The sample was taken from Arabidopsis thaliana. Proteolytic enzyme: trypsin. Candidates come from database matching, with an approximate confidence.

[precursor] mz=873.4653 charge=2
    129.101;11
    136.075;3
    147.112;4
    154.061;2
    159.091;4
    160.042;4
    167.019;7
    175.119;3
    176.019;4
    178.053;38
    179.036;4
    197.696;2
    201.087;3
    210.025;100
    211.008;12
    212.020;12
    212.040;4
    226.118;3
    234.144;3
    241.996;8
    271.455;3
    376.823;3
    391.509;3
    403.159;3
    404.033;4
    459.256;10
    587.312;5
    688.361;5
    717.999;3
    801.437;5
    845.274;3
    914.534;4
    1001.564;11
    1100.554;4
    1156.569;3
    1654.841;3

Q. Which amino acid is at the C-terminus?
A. Residue: lysine (K).

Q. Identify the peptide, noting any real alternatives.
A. AESESLKSILTGAPQSK [confident]

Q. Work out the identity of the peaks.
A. 129.101 y1-H2O, 147.112 y1, 201.087 b2, 234.144 y2, 459.256 y4, 587.312 y6, 688.361 y7, 801.437 y8, 914.534 y9, 1001.564 y10

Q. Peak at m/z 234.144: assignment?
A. The peak at m/z 234.144 is assigned to y2, which represents the last 2 residues (SK), charge 1+.

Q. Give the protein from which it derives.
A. Dynamin-2A (DRP2A, Q9SE83), residues 264 to 280 (other genes whose proteins hold it: 7).